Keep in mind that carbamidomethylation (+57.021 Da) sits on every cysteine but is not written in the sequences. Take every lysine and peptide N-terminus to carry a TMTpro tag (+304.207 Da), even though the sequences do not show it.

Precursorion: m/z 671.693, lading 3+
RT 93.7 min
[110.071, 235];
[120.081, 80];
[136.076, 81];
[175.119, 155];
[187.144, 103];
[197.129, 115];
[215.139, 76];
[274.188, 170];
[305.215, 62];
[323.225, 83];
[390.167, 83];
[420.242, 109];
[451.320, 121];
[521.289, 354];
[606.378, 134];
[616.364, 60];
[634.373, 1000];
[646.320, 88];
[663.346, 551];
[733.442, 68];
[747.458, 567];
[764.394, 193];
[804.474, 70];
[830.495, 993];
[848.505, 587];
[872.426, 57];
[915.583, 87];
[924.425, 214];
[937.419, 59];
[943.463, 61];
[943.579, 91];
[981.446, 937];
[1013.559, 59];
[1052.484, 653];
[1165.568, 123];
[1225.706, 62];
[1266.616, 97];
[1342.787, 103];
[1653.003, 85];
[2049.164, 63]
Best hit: DTLLTLAGCTPYEVR
Probability: 0.99
Close rivals: none
PTMs: only the fixed ones
Elemental formula: C82[13C]7H146N20[15N]2O28S
Calculated mass: 2012.0573 Da
Precursor neutral mass: 2012.057 Da
Fragment ions:
136.08 Y immonium
175.12 y1
187.14 int(TL-CO)
197.13 int(TL-H2O)
215.14 int(TL)
274.19 y2
305.22 whole tag
390.17 int(PYE)
420.24 b1
521.29 b2
606.38 a3
616.36 b3-H2O
634.37 b3
646.32 y5-NH3
663.35 y5
747.46 b4
764.39 y6
830.50 b5-H2O
848.51 b5
924.43 y7
943.58 b6-H2O
981.45 y8
1052.48 y9
1165.57 y10
1266.62 y11

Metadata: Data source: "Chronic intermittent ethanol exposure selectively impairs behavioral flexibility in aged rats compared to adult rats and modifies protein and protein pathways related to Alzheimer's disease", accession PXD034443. Taxonomy: Rattus norvegicus. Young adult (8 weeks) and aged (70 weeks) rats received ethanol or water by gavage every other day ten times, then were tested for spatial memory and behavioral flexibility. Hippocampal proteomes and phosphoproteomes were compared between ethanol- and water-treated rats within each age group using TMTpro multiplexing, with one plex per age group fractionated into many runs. Experimental condition: material: hippocampus; time: young adult (8 weeks old at start); tmt mix: ethanol gavage and water gavage rats; fraction: 6. Digestion: trypsin. Source instrument: Q Exactive HF.